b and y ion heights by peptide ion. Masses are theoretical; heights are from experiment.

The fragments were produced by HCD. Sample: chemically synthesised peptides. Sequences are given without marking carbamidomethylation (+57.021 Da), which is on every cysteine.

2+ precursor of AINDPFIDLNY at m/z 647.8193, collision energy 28
m=182.0812 i=100 = y1
m=185.1284 i=48 = b2
m=296.1241 i=96 = y2
m=299.1714 i=18 = b3
m=409.2082 i=10 = y3
m=414.1983 i=52 = b4
m=511.2511 i=10 = b5
m=524.2351 i=18 = y4
m=637.3192 i=9 = y5
m=658.3195 i=67 = b6
m=771.4036 i=92 = b7
m=881.4404 i=35 = y7
m=886.4305 i=99 = b8
m=999.5146 i=38 = b9
m=1110.5103 i=5 = y9
m=1113.5575 i=19 = b10

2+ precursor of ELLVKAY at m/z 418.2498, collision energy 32
m=182.0812 i=19 = y1
m=243.1339 i=13 = b2
m=253.1183 i=8 = y2
m=297.1865 i=10 = y5++
m=356.2180 i=2 = b3
m=381.2133 i=100 = y3
m=480.2816 i=50 = y4
m=593.3657 i=17 = y5

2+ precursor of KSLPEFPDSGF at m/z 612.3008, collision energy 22
m=166.0863 i=47 = y1
m=216.1343 i=3 = b2
m=223.1077 i=33 = y2
m=310.1397 i=12 = y3
m=329.2183 i=39 = b3
m=425.1667 i=3 = y4
m=426.2711 i=2 = b4
m=457.7346 i=1 = b8++
m=501.2505 i=4 = b9++
m=522.2195 i=100 = y5
m=529.7613 i=6 = b10++
m=555.3137 i=21 = b5
m=669.2878 i=20 = y6
m=702.3821 i=70 = b6
m=798.3304 i=2 = y7
m=799.4349 i=2 = b7
m=895.3832 i=35 = y8
m=914.4618 i=14 = b8
m=1001.4938 i=19 = b9
m=1008.4673 i=2 = y9
m=1058.5153 i=28 = b10

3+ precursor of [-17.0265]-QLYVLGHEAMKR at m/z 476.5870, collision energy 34
m=175.1190 i=20 = y1
m=225.1234 i=8 = b2
m=303.2139 i=5 = y2
m=386.2001 i=62 = y6++
m=388.1867 i=18 = b3
m=414.7109 i=79 = y7++
m=434.2544 i=8 = y3
m=471.2529 i=100 = y8++
m=487.2551 i=2 = b4
m=505.2915 i=28 = y4
m=520.7871 i=34 = y9++
m=602.3188 i=10 = y10++
m=634.3341 i=47 = y5
m=771.3930 i=6 = y6
m=828.4145 i=21 = y7
m=941.4985 i=8 = y8

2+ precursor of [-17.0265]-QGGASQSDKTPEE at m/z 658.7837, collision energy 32
m=148.0604 i=30 = y1
m=169.0608 i=1 = b2
m=277.1030 i=7 = y2
m=297.1194 i=29 = b4
m=374.1558 i=100 = y3
m=384.1514 i=29 = b5
m=421.6856 i=2 = b9++
m=475.2035 i=15 = y4
m=512.2100 i=8 = b6
m=546.2462 i=4 = y10++
m=599.2420 i=10 = b7
m=603.2985 i=7 = y5
m=714.2689 i=4 = b8
m=718.3254 i=10 = y6
m=805.3574 i=33 = y7
m=842.3639 i=4 = b9
m=933.4160 i=5 = y8
m=943.4116 i=50 = b10
m=1020.4480 i=3 = y9
m=1169.5070 i=8 = b12

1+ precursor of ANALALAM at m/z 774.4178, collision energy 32
m=150.0583 i=4 = y1
m=186.0873 i=36 = b2
m=221.0954 i=15 = y2
m=257.1244 i=100 = b3
m=370.2085 i=55 = b4
m=441.2456 i=55 = b5
m=554.3297 i=16 = b6
m=625.3668 i=5 = b7